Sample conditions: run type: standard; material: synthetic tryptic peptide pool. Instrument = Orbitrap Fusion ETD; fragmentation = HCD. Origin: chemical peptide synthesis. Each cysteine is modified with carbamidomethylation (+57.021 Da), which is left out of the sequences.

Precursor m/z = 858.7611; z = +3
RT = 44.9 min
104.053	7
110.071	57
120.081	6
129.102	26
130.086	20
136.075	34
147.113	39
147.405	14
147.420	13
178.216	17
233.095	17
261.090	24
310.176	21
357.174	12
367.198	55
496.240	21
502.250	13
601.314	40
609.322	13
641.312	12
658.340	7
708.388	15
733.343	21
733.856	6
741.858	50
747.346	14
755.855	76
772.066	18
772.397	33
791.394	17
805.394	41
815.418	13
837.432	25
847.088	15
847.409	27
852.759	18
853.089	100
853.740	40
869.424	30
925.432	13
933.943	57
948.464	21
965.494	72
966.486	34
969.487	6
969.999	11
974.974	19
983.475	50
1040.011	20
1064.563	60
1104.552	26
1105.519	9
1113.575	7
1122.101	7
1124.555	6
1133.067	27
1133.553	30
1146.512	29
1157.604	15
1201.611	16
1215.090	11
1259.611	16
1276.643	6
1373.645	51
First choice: MEANSGRLASELNHVQEVLEGYK (99%)
PTMs: none
Elemental formula: C109H176N32O38S
Theoretical neutral mass: 2573.2544 Da
Precursor mass error: +2.7 ppm
Cleavages seen: 13 of 22
Measured neutral mass: 2573.261 Da
Residues the ladder does not order: M1-E2, A3-E11
Assignments: 104.053 immonium M; 110.071 immonium H; 129.102 y1-H2O; 130.086 y1-NH3; 136.075 immonium Y; 147.113 y1; 233.095 a2; 261.090 b2; 310.176 y2; 357.174 int(ELN); 367.198 y3; 496.240 y4; 601.314 y10 2+; 609.322 y5; 658.340 y11 2+; 708.388 y6; 747.346 b14-NH3 2+; 755.855 b14 2+; 772.066 y21 3+; 772.397 y21 3+ isotope; 805.394 b15 2+; 837.432 y7; 852.759 precursor-H2O 3+; 853.089 precursor-NH3 3+; 869.424 b16 2+; 925.432 b17-NH3 2+; 933.943 b17 2+; 948.464 y8-NH3; 965.494 y8; 966.486 y8 isotope; 974.974 b18-NH3 2+; 983.475 b18 2+; 1040.011 b19 2+; 1064.563 y9; 1104.552 b20 2+; 1113.575 y20-NH3 2+; 1124.555 b21-NH3 2+; 1133.067 b21 2+; 1133.553 b21 2+ isotope; 1146.512 b11; 1157.604 y21 2+; 1201.611 y10; 1259.611 b12; 1373.645 b13